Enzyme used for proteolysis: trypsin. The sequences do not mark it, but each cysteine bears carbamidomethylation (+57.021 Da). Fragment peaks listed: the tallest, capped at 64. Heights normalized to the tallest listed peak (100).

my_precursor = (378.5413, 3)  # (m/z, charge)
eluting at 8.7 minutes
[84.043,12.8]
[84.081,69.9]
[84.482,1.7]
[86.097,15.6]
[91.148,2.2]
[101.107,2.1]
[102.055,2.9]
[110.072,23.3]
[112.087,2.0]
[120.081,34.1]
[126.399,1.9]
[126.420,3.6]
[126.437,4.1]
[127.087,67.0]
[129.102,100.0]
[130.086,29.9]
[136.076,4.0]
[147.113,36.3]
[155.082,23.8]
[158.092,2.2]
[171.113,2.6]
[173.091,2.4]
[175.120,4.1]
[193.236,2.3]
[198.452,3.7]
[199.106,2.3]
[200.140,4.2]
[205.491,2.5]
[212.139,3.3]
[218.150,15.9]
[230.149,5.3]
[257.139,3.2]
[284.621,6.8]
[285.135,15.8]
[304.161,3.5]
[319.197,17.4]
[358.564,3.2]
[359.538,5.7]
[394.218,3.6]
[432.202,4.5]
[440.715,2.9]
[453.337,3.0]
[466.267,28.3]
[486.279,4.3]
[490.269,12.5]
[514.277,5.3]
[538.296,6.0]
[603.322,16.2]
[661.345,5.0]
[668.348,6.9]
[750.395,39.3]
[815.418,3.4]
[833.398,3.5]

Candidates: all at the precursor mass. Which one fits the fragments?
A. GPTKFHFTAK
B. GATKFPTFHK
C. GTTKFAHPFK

Option A. How many b and y ions match? 10 for A, 1 for B and 1 for C.

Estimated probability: 99%
Fragment annotation:
ion	m/z
y1-H2O	129.102
imm(K-NH3)	84.081
a2	127.087
y6	750.395
y1	147.113
imm(F)	120.081
y1-NH3	130.086
y4	466.267
b2	155.082
imm(H)	110.072
y3	319.197
y5	603.322
y2	218.150
internal-FH	285.135
y8^2+	490.269
b6	668.348
internal-TKFH	514.277
internal-TK	230.149
internal-FHF	432.202
y2-H2O	200.140
b7	815.418
internal-TK-H2O	212.139
internal-FH-CO	257.139
internal-PT-CO	171.113
internal-TA	173.091
internal-PT	199.106
imm(K)	101.107